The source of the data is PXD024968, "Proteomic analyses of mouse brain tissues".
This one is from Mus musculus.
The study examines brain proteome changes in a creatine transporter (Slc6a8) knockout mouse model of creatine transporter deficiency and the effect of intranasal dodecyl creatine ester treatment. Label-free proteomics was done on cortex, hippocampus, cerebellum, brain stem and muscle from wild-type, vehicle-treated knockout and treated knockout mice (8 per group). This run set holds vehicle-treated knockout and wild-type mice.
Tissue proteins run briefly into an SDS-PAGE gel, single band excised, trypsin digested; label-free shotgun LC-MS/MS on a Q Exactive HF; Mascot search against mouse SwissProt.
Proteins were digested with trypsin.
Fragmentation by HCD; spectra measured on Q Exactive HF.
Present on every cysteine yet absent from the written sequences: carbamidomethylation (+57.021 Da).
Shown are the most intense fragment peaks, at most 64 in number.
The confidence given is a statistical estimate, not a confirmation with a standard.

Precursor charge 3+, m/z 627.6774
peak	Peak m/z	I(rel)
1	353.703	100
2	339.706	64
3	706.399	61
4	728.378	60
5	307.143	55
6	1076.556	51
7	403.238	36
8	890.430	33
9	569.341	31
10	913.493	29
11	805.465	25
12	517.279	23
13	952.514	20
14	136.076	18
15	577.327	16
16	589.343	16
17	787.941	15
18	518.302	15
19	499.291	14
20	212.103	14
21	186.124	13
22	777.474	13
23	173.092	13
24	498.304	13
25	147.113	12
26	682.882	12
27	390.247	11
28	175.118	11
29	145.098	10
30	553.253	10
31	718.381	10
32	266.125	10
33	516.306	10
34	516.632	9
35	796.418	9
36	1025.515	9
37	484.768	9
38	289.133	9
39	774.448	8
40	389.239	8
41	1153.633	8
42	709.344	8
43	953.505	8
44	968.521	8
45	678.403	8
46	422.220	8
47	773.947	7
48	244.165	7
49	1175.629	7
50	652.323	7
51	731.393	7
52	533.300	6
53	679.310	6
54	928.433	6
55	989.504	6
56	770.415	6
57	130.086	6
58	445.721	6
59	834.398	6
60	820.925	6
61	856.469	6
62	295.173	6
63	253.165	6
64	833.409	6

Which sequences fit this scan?
LRVEAHVYGKPNPICK
Est. probability: 99%
Close rivals: none close

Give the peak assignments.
[(130.09, "y(1)-NH3+"), (136.08, "imm Y"), (147.11, "y(1)+"), (186.12, "internal GK"), (212.10, "internal PN"), (253.17, "b(2)-NH3+"), (289.13, "y(2)-H2O+"), (307.14, "y(2)+"), (353.70, "b(6)++"), (403.24, "b(7)++"), (484.77, "b(8)++"), (498.30, "b(4)+"), (517.28, "y(4)+"), (569.34, "b(5)+"), (577.33, "b(10)++"), (678.40, "a(6)+"), (682.88, "b(12)++"), (706.40, "b(6)+"), (728.38, "y(6)+"), (731.39, "b(13)++"), (777.47, "a(7)+"), (787.94, "b(14)++"), (805.47, "b(7)+"), (856.47, "y(7)+"), (913.49, "y(8)+"), (968.52, "b(8)+"), (1076.56, "y(9)+"), (1153.63, "b(10)+"), (1175.63, "y(10)+")]

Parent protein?
Titin (Ttn, A2ASS6), residues 20705 to 20720.